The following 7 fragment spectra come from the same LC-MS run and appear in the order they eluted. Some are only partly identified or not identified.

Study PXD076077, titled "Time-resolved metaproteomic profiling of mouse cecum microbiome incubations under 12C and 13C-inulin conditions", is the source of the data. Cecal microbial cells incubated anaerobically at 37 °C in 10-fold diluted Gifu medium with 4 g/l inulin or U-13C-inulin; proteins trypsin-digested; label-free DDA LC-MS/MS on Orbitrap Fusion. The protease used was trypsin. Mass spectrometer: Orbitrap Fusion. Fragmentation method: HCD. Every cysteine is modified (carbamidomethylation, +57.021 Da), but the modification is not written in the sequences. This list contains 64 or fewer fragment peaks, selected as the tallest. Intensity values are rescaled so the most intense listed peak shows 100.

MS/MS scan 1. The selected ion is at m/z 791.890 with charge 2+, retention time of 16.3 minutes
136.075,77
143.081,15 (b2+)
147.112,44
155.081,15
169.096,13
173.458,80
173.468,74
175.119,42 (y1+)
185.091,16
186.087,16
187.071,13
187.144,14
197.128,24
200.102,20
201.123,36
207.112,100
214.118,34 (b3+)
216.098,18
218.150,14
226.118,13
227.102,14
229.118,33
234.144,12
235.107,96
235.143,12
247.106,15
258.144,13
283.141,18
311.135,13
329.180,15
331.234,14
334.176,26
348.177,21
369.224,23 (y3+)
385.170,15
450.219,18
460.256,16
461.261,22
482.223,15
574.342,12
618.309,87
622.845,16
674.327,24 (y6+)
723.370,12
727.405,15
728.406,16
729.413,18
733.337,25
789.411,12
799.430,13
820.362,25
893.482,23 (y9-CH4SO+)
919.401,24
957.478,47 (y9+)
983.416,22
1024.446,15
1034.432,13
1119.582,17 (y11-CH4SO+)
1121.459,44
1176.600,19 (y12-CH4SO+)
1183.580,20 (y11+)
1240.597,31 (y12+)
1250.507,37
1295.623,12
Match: AAAQGPEPSVGTM[Oxidation]PPR selected as M+1, very likely
Calculated mass: 1580.7617 Da; Backbone bonds with an ion: 8 of 15; Observed mass: 1581.765 Da (M+1 peak)

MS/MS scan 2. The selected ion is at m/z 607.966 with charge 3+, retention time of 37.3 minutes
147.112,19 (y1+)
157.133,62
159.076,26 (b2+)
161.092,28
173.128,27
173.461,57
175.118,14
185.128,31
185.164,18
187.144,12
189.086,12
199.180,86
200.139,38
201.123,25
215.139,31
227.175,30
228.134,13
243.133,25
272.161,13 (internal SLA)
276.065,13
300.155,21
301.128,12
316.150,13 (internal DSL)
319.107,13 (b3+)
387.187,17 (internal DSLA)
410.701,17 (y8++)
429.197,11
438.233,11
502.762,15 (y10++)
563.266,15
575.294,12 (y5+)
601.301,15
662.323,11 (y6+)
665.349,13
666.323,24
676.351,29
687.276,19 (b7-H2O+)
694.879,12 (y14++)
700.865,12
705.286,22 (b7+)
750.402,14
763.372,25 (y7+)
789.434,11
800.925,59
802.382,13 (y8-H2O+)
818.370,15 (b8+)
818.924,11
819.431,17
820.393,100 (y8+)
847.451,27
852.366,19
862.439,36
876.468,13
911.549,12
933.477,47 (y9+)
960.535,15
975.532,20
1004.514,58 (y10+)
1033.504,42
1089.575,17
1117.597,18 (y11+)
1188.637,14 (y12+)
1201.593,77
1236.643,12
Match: TGCDSLAIAIGTSH[Oxidation]GAFK, long shot
Observed mass: 1820.876 Da

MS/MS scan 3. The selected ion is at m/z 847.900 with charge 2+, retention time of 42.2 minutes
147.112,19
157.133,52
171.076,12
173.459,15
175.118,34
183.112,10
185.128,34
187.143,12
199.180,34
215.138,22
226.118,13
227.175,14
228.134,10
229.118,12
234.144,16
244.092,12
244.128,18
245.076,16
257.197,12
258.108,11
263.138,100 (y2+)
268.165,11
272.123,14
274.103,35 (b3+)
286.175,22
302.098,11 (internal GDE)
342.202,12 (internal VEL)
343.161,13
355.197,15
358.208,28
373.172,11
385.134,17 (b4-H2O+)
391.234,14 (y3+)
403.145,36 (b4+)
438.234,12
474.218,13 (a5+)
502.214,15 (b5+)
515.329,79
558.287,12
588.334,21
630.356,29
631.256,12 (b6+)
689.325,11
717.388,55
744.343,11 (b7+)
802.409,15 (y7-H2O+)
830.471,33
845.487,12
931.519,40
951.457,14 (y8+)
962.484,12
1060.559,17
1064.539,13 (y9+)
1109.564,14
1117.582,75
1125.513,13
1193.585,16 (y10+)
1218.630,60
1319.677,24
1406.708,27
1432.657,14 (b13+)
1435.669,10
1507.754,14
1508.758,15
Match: TGDEVELMADDKKPF, near certain
Calculated mass: 1693.7869 Da; Backbone bonds with an ion: 7 of 14; Observed mass: 1693.785 Da

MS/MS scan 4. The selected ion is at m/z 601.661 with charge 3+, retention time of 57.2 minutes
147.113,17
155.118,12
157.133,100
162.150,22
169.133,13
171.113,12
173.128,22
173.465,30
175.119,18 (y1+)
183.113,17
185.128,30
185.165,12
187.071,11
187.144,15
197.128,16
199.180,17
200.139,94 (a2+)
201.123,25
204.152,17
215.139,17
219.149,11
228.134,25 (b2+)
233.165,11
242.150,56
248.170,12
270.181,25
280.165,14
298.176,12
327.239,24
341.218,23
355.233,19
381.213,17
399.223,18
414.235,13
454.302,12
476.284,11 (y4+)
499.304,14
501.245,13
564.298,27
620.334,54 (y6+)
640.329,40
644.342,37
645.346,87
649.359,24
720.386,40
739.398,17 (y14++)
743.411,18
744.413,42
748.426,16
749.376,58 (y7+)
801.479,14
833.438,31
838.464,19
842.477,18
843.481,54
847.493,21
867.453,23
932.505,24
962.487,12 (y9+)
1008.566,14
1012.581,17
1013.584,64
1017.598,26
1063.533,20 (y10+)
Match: NIPSLTITNVEGSTLSR selected as M+1, near certain
Calculated mass: 1800.9581 Da; Backbone bonds with an ion: 8 of 16; Observed mass: 1801.961 Da (M+1 peak)

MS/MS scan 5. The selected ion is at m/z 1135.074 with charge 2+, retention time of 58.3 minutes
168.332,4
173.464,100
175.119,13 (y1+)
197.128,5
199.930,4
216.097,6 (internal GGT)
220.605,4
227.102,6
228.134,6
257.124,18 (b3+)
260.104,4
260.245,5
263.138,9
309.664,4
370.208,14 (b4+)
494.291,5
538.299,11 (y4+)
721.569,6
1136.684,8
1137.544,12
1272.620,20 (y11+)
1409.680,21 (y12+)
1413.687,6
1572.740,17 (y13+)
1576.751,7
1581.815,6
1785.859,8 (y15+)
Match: GAQIINVYHGGTLYQDLSYR selected as M+1, very likely
Calculated mass: 2267.1335 Da; Backbone bonds with an ion: 8 of 19; Observed mass: 2268.133 Da (M+1 peak)

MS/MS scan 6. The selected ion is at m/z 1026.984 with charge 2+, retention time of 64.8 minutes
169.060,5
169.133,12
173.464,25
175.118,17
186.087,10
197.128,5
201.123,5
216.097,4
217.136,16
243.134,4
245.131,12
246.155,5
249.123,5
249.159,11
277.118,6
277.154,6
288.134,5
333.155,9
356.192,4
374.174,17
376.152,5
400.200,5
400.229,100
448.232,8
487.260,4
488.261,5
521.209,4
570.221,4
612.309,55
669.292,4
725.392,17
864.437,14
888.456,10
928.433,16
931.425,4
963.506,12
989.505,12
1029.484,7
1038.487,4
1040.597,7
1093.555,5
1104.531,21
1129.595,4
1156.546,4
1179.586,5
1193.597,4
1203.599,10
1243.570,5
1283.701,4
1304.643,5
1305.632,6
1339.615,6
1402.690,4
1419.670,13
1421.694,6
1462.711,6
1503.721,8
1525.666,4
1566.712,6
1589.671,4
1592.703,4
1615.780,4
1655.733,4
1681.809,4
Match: no confident match
Observed mass: 2051.953 Da

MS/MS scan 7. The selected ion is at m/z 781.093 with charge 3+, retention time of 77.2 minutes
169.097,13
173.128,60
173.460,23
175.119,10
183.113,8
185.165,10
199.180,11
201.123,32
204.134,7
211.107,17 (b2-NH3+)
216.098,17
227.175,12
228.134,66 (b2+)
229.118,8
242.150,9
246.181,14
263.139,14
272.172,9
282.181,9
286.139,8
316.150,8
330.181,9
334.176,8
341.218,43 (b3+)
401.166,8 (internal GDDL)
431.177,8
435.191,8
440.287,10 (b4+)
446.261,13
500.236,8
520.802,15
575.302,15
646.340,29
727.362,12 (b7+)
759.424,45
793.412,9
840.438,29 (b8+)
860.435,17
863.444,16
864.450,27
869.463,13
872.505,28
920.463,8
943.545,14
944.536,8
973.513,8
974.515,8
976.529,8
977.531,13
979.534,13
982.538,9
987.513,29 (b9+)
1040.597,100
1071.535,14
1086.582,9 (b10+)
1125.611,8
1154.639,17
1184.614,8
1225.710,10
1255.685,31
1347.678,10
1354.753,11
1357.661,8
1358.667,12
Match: VQIVGDDLFVTNTSYLEKGIK selected as M+2, toss-up
Observed mass: 2340.257 Da (M+2 peak)